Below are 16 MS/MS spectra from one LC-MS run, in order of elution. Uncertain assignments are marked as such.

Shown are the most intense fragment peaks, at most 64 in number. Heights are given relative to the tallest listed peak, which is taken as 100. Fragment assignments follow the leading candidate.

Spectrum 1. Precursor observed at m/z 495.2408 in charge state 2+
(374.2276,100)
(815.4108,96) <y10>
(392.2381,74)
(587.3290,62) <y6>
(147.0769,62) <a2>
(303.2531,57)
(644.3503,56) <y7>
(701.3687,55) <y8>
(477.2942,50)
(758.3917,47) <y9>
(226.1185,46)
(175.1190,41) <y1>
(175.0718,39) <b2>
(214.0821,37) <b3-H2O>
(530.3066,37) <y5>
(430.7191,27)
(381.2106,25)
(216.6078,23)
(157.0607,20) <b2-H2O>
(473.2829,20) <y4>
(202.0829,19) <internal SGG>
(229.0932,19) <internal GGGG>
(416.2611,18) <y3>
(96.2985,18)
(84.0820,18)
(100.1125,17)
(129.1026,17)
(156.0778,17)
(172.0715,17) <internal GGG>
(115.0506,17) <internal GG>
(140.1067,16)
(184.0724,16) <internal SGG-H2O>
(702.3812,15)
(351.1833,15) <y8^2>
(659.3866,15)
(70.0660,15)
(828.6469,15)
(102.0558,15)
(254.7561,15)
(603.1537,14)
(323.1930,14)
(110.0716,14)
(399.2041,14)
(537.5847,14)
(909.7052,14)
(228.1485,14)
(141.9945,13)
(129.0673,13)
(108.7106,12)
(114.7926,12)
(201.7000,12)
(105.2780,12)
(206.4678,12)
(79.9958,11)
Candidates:
#1 SSGGGGGGGGK[+56.0262]R (90%)
PTMs: propionylation on K11

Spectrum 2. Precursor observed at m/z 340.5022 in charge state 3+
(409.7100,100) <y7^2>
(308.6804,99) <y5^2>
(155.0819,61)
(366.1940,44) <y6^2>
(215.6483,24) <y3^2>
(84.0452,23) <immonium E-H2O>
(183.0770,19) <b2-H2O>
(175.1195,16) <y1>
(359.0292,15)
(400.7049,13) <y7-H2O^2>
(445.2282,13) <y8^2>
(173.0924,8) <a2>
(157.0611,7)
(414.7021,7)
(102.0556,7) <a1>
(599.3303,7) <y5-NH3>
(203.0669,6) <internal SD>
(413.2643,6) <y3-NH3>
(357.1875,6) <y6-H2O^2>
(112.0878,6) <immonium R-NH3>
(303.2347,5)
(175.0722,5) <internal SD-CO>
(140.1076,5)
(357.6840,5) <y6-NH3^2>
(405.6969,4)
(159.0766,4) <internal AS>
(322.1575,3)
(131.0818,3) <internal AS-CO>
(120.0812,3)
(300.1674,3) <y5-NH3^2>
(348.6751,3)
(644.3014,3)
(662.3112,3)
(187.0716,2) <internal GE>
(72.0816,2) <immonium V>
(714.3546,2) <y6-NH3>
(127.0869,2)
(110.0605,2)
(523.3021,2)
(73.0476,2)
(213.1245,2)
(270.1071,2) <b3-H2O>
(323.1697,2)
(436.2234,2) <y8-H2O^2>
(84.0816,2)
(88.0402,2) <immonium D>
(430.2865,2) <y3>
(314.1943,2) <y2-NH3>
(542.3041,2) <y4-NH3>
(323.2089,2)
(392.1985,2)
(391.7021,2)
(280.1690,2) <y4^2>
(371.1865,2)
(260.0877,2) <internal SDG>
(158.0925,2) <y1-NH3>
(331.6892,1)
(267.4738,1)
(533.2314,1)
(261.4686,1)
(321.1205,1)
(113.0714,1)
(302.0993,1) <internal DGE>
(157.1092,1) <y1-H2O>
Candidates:
#1 EASDGEVRR selected as M+1 (99%)
PTMs: none

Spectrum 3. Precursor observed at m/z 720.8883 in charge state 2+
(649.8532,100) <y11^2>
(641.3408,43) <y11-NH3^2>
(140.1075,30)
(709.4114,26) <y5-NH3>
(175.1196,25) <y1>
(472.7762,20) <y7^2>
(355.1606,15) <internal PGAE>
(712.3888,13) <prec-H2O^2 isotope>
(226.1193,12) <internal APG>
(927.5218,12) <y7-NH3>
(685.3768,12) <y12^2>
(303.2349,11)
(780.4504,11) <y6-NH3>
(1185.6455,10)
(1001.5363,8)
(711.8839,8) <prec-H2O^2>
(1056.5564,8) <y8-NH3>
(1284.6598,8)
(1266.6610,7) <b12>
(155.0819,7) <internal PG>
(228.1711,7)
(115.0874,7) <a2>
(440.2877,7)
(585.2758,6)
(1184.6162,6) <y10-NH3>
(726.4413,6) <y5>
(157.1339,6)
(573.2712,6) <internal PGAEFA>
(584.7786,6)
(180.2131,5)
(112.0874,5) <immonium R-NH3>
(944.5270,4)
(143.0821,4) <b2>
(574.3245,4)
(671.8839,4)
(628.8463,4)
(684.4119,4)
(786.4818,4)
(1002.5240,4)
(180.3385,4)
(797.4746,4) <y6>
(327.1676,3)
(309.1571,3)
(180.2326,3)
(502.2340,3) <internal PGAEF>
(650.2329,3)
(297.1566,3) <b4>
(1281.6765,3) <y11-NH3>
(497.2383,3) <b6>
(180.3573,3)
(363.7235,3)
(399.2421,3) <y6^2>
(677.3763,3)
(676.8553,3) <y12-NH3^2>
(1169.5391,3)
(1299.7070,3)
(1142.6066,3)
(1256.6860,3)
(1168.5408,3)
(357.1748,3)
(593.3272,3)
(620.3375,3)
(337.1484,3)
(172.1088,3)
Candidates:
#1 AAPGAEFAPNK[+56.0262]RR (90%)
PTMs: propionylation on K11

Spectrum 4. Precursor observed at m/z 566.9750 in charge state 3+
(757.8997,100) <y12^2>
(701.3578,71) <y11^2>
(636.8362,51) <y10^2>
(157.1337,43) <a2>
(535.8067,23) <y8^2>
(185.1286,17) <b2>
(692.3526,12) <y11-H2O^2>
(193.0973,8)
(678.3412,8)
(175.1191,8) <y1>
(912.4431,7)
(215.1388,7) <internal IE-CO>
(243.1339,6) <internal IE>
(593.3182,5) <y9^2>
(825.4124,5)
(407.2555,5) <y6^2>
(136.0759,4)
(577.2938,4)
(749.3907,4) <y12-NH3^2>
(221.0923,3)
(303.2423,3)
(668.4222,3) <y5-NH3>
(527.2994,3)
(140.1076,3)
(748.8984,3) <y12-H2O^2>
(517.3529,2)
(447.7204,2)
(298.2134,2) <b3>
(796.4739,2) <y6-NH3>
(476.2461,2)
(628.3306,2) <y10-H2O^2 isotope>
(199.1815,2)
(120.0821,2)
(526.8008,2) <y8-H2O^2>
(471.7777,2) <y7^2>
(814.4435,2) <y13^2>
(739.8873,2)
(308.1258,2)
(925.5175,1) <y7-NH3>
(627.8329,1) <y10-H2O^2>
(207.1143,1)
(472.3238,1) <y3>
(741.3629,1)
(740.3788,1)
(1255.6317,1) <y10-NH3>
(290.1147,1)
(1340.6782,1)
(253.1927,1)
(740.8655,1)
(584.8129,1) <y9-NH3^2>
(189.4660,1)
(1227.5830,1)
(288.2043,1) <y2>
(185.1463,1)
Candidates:
#1 AIIESDQEQGRK[+56.0262]LR (90%)
PTMs: propionylation on K12

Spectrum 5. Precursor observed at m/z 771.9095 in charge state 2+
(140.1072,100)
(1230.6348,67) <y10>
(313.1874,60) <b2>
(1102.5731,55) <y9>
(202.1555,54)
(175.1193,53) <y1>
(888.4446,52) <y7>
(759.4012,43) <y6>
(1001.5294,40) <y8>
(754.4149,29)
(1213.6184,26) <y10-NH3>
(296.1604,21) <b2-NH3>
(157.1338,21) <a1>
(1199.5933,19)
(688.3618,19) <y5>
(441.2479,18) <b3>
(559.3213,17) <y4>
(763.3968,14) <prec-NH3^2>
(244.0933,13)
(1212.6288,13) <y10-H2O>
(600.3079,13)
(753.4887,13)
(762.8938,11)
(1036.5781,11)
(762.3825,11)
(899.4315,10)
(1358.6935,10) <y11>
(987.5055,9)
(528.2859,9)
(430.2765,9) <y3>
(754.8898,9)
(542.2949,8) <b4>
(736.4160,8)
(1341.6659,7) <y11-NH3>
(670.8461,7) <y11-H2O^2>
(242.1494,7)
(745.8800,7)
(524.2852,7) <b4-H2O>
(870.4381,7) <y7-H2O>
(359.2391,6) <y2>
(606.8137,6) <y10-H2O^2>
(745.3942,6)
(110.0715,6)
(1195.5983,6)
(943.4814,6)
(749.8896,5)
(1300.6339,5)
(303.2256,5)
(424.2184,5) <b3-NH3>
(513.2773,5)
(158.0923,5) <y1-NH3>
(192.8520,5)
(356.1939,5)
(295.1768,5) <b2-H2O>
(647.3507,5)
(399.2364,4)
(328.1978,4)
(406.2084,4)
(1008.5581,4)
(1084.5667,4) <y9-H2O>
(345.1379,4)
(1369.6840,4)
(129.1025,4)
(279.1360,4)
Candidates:
#1 K[+56.0262]QQTLEAEEAK[+56.0262]R (90%)
PTMs: propionylation on K1 and propionylation on K11

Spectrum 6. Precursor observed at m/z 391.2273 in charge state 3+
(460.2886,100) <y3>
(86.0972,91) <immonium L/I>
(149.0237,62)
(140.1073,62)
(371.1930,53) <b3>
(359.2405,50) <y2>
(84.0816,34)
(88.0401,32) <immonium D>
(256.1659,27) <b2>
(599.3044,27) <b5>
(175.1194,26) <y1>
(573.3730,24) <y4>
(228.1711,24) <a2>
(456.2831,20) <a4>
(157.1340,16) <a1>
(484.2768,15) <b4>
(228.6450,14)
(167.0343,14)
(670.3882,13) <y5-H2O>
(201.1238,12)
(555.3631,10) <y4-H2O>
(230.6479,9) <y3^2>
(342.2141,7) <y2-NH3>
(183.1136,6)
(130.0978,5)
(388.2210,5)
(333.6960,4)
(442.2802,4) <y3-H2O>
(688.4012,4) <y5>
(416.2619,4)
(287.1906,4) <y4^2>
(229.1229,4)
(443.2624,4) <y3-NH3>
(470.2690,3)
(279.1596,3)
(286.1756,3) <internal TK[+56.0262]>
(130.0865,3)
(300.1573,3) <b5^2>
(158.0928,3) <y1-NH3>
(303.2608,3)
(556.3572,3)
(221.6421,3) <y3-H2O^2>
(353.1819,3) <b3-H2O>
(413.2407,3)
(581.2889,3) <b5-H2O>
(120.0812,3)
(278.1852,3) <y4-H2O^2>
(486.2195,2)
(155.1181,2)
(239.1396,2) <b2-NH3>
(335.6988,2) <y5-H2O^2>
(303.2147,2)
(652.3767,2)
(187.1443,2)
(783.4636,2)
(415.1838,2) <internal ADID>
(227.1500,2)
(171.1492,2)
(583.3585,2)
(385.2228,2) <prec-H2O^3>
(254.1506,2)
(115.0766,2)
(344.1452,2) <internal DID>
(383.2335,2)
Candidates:
#1 K[+56.0262]ADIDLTK[+56.0262]R (80%)
#2 [+56.0262]-KADIDLTK[+56.0262]R (10%)

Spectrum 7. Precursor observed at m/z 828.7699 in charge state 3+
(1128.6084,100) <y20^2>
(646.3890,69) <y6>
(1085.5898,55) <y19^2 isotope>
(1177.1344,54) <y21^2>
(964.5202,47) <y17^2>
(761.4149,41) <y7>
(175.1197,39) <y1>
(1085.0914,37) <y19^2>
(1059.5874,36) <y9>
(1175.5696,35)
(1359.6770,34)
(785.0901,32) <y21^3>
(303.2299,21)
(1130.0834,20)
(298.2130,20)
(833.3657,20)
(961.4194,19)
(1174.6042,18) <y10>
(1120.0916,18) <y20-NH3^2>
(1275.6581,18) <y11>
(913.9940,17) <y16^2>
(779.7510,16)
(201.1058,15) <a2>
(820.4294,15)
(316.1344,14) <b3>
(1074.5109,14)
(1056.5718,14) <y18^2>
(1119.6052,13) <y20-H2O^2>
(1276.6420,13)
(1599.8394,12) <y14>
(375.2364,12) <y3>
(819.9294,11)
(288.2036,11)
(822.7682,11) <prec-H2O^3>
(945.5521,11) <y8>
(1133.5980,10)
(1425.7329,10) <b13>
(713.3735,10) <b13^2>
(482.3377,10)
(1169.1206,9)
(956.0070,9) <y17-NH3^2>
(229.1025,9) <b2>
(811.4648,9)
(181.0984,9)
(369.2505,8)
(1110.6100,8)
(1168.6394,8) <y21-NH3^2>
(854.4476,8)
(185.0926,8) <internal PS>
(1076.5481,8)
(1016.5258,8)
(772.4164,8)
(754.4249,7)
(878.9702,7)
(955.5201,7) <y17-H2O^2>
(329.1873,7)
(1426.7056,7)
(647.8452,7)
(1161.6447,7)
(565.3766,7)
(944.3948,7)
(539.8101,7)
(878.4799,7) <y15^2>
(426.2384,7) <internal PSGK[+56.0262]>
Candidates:
#1 MPSGK[+56.0262]TARPNITDNK[+56.0262]DGTITVR (90%)
PTMs: propionylation on K5 and propionylation on K15

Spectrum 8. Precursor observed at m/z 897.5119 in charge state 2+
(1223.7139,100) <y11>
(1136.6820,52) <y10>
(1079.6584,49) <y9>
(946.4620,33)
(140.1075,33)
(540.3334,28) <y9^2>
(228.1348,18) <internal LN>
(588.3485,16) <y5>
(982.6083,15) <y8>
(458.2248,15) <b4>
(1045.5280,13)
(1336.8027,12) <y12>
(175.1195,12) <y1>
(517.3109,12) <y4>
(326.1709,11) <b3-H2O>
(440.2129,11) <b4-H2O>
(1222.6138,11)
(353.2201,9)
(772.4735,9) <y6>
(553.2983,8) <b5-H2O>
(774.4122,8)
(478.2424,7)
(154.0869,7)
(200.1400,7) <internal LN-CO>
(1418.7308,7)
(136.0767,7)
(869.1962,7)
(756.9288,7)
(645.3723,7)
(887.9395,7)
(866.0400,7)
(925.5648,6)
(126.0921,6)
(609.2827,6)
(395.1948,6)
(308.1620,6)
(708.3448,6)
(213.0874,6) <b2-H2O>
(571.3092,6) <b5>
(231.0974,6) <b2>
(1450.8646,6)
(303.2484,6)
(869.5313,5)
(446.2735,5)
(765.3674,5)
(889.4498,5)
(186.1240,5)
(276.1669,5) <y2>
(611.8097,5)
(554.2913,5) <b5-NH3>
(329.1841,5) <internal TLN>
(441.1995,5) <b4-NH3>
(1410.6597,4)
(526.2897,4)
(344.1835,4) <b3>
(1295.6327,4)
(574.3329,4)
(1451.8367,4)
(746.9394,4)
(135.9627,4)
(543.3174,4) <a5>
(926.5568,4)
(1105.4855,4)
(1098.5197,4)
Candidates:
#1 ETLNISGPPLK[+56.0262]AGK[+56.0262]TR (90%)
PTMs: propionylation on K11 and propionylation on K14

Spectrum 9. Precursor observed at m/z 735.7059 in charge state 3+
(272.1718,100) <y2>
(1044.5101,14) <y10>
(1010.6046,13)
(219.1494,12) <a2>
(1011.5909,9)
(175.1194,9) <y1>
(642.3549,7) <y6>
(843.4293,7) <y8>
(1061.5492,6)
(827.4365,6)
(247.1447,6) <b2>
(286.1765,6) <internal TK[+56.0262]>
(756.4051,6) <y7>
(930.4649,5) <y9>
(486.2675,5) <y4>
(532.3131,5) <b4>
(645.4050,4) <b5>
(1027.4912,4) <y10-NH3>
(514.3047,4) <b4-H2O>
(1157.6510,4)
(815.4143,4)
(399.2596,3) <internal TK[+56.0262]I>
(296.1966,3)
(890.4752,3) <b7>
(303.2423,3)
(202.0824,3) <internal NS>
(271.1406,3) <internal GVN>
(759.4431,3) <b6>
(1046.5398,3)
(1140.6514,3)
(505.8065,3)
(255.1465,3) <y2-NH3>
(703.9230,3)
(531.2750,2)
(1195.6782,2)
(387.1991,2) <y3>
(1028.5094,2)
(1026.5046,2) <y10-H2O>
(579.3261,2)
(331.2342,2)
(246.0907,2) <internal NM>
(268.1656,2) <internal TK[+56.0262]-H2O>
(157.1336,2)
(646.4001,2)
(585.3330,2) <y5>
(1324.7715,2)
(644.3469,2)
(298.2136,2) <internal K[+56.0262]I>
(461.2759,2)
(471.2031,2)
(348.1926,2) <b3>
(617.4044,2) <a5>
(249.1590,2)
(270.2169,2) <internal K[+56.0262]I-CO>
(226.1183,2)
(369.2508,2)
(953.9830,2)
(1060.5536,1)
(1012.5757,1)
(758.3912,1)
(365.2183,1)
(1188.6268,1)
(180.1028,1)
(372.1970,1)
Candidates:
#1 FVTK[+56.0262]INMN[+0.9840]GVNSSNGVVDPR (50%)
#2 FVTK[+56.0262]INMNGVNSSNGVVDPR selected as M+1 (35%)

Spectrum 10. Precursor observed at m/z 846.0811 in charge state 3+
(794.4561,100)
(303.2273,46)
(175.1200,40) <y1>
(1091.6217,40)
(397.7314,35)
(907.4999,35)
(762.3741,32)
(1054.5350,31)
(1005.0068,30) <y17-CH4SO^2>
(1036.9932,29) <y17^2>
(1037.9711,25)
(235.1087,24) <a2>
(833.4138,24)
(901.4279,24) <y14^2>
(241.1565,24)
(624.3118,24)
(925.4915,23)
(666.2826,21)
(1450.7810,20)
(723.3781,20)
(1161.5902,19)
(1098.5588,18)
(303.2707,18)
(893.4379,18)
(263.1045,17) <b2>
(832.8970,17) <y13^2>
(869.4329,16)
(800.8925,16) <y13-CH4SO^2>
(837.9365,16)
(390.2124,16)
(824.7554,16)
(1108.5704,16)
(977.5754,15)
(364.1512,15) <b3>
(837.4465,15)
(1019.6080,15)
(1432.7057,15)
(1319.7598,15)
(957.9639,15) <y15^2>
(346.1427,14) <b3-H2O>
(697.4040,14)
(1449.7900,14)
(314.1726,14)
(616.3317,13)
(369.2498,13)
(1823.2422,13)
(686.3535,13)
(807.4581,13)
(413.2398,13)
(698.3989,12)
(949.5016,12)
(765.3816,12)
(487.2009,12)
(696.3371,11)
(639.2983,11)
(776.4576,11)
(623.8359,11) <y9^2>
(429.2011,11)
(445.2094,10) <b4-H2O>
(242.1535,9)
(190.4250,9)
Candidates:
#1 DFTVSALHGDMDQK[+56.0262]ERDVIM[+15.9949]R selected as M+1 (40%)

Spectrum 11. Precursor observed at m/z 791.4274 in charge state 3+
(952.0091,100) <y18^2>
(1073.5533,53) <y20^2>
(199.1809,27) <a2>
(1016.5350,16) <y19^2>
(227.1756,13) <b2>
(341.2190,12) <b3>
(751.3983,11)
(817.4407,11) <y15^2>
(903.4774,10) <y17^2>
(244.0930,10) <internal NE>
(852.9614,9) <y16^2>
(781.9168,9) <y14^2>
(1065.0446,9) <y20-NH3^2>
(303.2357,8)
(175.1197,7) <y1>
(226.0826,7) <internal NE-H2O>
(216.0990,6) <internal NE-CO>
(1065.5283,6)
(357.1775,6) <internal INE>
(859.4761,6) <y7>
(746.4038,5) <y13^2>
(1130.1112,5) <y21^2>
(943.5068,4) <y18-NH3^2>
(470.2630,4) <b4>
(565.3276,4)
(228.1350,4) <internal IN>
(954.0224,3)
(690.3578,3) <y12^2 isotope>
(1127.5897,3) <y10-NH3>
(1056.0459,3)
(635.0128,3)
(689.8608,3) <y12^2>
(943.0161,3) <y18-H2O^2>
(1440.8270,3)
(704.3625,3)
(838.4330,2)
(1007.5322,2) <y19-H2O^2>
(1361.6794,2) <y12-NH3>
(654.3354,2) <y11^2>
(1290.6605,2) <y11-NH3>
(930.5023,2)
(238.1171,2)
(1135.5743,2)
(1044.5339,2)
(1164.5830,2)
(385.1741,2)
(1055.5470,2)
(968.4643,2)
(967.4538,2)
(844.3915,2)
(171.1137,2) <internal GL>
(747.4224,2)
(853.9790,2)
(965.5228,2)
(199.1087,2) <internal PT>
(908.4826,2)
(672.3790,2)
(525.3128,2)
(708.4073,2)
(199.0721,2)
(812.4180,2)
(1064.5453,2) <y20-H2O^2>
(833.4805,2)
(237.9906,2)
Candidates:
#1 IINEPTAAAIAYGLDRTGK[+56.0262]GER (85%)
PTMs: propionylation on K19

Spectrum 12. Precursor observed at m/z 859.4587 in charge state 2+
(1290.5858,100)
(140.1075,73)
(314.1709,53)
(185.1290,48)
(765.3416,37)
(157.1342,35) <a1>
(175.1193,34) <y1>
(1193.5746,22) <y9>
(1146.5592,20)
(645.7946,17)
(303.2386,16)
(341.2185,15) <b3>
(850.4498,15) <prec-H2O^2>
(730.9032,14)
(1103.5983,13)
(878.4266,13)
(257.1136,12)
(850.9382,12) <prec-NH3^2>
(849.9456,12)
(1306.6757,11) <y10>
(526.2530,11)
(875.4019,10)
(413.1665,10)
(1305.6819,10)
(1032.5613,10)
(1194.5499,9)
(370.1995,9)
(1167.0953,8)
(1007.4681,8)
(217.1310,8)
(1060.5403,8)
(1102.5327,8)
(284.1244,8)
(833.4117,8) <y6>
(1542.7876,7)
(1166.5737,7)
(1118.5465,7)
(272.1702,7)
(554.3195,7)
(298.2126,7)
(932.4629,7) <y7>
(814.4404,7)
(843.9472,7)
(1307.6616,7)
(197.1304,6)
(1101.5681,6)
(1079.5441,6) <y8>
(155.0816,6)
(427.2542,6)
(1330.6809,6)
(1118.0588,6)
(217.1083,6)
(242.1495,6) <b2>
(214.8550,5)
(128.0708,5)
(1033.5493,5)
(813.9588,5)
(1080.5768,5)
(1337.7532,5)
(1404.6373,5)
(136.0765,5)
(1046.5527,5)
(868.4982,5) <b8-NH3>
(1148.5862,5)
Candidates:
#1 K[+56.0262]GVAINFVTEEDK[+56.0262]R (80%)
#2 [+56.0262]-KGVAINFVTEEDK[+56.0262]R (10%)

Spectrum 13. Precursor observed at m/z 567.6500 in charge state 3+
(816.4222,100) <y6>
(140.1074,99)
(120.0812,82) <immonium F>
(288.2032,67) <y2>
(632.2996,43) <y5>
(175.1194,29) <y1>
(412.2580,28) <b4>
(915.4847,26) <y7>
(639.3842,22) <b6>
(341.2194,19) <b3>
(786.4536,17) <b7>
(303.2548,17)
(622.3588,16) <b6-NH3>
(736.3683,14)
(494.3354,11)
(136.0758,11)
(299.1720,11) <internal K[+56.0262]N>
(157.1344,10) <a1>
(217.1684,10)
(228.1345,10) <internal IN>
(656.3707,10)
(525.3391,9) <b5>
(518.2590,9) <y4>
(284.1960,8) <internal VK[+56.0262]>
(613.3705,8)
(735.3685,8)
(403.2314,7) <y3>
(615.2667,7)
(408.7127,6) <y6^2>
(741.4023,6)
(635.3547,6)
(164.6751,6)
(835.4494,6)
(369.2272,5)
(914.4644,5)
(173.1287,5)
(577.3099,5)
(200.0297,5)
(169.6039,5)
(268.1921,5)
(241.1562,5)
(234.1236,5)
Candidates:
#1 K[+56.0262]GVAINFVK[+56.0262]NDDIR (50%)
#2 [+56.0262]-KGVAINFVK[+56.0262]NDDIR (40%)

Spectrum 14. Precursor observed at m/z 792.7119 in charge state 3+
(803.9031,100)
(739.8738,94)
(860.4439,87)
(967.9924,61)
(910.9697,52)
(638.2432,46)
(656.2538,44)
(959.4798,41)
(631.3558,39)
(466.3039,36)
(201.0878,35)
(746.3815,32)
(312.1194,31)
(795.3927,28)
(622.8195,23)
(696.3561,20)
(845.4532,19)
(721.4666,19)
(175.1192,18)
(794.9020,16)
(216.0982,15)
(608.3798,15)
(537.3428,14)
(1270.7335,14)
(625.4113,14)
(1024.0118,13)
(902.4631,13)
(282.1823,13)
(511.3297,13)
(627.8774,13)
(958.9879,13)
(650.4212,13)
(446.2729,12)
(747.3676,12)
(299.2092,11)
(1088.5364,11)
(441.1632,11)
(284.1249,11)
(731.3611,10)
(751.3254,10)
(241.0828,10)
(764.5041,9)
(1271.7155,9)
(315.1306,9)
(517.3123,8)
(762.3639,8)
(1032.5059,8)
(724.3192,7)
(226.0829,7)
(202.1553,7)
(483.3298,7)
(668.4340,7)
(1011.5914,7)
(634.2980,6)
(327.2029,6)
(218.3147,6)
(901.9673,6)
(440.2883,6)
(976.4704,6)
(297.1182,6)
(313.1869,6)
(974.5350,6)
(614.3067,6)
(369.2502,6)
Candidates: no reliable match

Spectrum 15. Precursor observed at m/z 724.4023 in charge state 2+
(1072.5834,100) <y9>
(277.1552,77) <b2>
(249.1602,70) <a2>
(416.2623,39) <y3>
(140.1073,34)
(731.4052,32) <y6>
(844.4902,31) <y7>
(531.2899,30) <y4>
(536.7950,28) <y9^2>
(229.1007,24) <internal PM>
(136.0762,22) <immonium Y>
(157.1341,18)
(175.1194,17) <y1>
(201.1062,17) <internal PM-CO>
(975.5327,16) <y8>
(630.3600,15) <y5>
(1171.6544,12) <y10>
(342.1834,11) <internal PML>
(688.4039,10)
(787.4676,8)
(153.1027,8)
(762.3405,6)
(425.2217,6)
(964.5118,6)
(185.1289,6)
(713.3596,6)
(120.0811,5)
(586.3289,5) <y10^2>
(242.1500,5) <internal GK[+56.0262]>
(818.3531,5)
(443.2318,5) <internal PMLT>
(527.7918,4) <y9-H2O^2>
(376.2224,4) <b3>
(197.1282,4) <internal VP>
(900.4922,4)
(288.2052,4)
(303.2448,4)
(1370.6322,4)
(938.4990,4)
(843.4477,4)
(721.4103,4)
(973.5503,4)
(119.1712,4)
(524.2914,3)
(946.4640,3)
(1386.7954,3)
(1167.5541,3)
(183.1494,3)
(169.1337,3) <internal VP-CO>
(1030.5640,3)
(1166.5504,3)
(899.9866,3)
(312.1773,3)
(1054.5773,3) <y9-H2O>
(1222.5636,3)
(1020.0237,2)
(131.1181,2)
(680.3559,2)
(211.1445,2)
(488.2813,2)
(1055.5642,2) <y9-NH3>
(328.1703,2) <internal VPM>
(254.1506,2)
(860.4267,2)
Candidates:
#1 YIVPMLTVDGK[+56.0262]R (90%)
PTMs: propionylation on K11

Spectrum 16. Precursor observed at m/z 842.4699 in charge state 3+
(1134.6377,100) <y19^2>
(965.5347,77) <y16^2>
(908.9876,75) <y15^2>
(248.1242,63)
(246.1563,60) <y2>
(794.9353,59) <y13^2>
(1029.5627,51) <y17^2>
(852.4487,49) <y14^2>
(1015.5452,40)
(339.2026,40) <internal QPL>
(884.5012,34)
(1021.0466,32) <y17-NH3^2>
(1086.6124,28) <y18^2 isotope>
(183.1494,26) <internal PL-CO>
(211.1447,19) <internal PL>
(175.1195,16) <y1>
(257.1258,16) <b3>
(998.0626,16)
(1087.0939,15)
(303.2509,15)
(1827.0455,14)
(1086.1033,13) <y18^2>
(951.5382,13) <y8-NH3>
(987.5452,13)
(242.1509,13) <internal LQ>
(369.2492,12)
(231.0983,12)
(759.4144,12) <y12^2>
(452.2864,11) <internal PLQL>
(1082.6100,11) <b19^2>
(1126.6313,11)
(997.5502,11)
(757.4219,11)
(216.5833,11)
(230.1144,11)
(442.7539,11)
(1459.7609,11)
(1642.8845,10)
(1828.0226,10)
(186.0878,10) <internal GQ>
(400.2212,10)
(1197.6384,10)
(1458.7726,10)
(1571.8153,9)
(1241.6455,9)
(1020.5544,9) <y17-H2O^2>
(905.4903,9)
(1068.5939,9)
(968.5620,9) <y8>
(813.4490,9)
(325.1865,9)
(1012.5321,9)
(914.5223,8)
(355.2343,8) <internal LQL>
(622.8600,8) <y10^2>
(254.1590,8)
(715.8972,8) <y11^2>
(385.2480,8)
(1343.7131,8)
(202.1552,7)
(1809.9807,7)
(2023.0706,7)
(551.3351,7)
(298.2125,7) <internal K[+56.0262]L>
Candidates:
#1 AGQPLQLLDASWYLPK[+56.0262]LGRDAR selected as M+1 (90%)
PTMs: propionylation on K16

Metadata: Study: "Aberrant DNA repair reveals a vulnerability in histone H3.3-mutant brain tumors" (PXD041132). Derived from Homo sapiens. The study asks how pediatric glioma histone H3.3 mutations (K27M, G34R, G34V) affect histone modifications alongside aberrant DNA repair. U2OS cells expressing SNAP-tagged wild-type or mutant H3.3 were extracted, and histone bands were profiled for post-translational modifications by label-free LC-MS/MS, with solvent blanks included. Sample conditions: strain: U2OS; material: cells (histone gel bands from total extract). The proteins underwent trypsin digestion. Fragmentation was carried out by HCD, with Q Exactive HF as the instrument.